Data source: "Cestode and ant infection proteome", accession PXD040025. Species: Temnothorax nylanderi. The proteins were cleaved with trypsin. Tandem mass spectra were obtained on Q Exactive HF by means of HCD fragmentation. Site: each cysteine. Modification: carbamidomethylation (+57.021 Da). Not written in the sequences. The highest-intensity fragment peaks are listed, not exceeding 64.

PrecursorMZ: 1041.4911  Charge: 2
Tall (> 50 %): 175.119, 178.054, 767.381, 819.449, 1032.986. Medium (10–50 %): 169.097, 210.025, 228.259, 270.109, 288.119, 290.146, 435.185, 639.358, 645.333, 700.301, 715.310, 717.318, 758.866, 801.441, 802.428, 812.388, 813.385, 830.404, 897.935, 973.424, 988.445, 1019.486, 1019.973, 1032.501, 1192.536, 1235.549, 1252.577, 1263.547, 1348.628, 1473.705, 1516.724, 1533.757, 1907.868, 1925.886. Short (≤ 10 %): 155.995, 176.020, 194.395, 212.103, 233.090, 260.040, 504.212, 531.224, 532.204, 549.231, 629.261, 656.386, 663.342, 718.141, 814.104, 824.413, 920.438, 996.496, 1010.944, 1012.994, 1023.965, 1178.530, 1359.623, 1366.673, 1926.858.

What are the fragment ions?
{"y6": 819.449, "precursor-NH3++": 1032.986, "y1": 175.119, "y13++": 767.381, "y10-NH3": 1235.549, "y15++": 897.935, "y6-H2O": 801.441, "y13-NH3": 1516.724, "y6-NH3": 802.428, "b17": 1907.868, "b3-H2O": 270.109, "b8": 830.404, "y11-NH3": 1348.628, "y5-NH3": 639.358, "b12": 1263.547, "b3": 288.119, "b7-NH3": 700.301, "y10": 1252.577, "y2": 290.146, "int(PA)": 169.097, "b8-NH3": 813.385, "b7": 717.318, "y13-NH3++": 758.866, "y13": 1533.757, "b4": 435.185, "b8-H2O": 812.388, "b5": 549.231, "int(NP)": 212.103, "y5": 656.386, "b5-NH3": 532.204, "y9-NH3": 1178.530, "b5-H2O": 531.224, "b6-NH3": 629.261}

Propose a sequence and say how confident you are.
#1 GTEFNPAIGTCDYPLRDR (confident, 99%)